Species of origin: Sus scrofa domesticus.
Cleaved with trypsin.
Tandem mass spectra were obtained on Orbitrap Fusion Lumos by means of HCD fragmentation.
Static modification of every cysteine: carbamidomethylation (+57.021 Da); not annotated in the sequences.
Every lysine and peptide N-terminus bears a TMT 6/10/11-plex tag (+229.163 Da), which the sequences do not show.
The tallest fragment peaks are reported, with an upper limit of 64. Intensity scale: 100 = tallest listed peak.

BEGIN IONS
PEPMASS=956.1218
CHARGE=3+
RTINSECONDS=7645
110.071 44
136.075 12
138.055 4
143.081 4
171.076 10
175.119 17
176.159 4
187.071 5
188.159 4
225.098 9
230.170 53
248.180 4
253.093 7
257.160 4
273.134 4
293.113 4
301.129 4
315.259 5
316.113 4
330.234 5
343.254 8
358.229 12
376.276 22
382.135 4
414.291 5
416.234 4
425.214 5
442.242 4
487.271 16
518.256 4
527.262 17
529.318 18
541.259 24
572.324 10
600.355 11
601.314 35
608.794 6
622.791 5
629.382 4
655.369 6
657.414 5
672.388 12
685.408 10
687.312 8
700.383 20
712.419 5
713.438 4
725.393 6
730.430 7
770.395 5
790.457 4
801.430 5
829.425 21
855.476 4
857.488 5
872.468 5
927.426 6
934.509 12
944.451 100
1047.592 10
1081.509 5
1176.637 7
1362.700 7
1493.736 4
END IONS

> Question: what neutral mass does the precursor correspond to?
Taking the proton mass 1.00728 off the m/z and then multiplying by 3 gives 2865.344 Da.

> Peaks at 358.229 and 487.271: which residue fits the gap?
The gap equals 129.042 and corresponds to glutamate (E), which has a residue mass of 129.043.

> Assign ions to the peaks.
m/z 110.071: imm. H
m/z 136.075: imm. Y
m/z 175.119: y1
m/z 187.071: internal-GE
m/z 225.098: internal-DH-28
m/z 230.170: intact tag
m/z 253.093: internal-DH
m/z 257.160: y2-17
m/z 273.134: internal-HY-28
m/z 293.113: internal-YE
m/z 301.129: internal-HY
m/z 316.113: internal-GEE
m/z 330.234: a1
m/z 358.229: b1
m/z 382.135: internal-EDH
m/z 487.271: b2
m/z 541.259: b7^2+
m/z 601.314: b3
m/z 622.791: b8^2+
m/z 672.388: a4
m/z 687.312: b9^2+
m/z 700.383: b4
m/z 790.457: y7
m/z 801.430: a5
m/z 829.425: b5
m/z 927.426: b6-17
m/z 934.509: y9
m/z 944.451: b6
m/z 1047.592: y10
m/z 1081.509: b7
m/z 1176.637: y11
m/z 1362.700: y13
m/z 1493.736: y14

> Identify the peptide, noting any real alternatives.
{"QENVEDHYEMGEELGSGQFAIVR": "almost certain"}

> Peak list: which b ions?
b1, b2, b3, b4, b5, b6, b7, b8 and b9.

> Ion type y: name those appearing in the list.
y1, y7, y9, y10, y11, y13 and y14.